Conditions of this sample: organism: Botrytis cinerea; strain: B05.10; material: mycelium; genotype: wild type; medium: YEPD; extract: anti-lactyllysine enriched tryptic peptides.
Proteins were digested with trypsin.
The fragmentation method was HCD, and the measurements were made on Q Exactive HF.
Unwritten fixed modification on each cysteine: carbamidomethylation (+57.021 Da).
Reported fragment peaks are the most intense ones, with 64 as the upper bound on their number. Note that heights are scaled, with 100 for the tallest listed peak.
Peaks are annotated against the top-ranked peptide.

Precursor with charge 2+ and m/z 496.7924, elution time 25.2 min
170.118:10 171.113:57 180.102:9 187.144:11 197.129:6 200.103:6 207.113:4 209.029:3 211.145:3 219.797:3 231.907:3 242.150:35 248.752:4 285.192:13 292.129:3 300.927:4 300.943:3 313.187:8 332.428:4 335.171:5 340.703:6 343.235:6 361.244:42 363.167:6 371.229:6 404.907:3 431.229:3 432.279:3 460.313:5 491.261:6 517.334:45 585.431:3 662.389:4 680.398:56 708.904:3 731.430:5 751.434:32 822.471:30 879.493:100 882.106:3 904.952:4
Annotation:
361.244	y2+
460.313	y3+
517.334	y4+
680.398	y5+
340.703	y5++
751.434	y6+
822.471	y7+
879.493	y8+
171.113	b2+
242.150	b3+
313.187	b4+
343.235	y2-H2O+
285.192	a4+
200.103	internal GAA
292.129	internal AYG
363.167	internal GAAY
371.229	internal GVK(+86.04)
Possible peptides:
1. IGAAYGVK(+86.04)K	0.80
2. IGAAYGVKK(+86.04)	0.10